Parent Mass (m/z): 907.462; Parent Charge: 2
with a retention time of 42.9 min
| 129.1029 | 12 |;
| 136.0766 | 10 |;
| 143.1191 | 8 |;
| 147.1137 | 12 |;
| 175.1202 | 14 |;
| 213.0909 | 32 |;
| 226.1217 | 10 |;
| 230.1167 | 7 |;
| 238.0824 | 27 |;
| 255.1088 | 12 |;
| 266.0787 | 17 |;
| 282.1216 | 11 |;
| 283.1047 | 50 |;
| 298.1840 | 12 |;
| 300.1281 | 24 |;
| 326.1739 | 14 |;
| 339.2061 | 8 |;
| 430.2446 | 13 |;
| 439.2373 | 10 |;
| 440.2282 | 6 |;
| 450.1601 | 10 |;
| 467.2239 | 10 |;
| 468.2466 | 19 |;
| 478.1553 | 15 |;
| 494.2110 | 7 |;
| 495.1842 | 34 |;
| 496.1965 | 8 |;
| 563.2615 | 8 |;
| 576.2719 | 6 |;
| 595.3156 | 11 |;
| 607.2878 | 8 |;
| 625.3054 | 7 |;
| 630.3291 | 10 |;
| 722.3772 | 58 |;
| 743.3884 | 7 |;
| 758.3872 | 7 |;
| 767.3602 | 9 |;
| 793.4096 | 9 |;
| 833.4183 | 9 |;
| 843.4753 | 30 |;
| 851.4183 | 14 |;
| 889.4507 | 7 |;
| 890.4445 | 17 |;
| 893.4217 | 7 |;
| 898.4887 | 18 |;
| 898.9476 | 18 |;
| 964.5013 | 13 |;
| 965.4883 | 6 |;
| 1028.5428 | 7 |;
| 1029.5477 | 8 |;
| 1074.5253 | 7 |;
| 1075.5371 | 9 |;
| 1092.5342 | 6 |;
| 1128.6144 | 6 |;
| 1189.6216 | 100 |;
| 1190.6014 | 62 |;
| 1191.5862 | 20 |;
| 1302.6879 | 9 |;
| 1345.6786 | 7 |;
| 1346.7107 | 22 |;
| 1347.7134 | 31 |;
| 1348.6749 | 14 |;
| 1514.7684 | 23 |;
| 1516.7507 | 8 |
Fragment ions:
| m/z | ion |
|---|---|
| 147.1137 | y1 +K |
| 722.3772 | y6 |
| 851.4183 | y7 +E |
| 964.5013 | y8 +L |
| 1189.6216 | y10 +PQ |
| 595.3156 | y10^2 |
| 1302.6879 | y11 +I |
| 1514.7684 | y13 +PD |
| 300.1281 | b2 +(cam)-QN |
| 625.3054 | b5 +PDI |
| 1092.5342 | b9 |
| 129.1029 | y1-H2O |
| 833.4183 | y7-H2O |
| 1075.5371 | y9-NH3 |
| 282.1216 | b2-H2O |
| 283.1047 | b2-NH3 |
| 495.1842 | b4-NH3 |
| 607.2878 | b5-H2O |
| 1074.5253 | b9-H2O |
| 898.9476 | p-NH3^2 |
| 226.1217 | PQ internal |
| 326.1739 | PDI internal |
| 339.2061 | IPQ internal |
| 468.2466 | PQLE internal |
| 576.2719 | PSDYL internal |
| 136.0766 | immonium Y |
Candidates:
#1 (cam)-QNPDIPQLEPSDYLK [35%]
#2 other [65%]
Observed mass: 1812.909 Da

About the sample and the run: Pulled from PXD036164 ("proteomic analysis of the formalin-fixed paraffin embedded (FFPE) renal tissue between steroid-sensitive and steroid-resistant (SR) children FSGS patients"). The material is from Homo sapiens. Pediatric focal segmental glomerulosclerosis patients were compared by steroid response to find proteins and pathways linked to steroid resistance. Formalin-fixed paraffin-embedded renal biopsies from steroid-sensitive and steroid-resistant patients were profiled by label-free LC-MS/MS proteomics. Sample conditions: material: kidney biopsy, formalin-fixed paraffin-embedded; clinical group: focal segmental glomerulosclerosis (children). The peptides come from proteins digested with trypsin. Mass spectrometer Q Exactive HF, fragmentation HCD.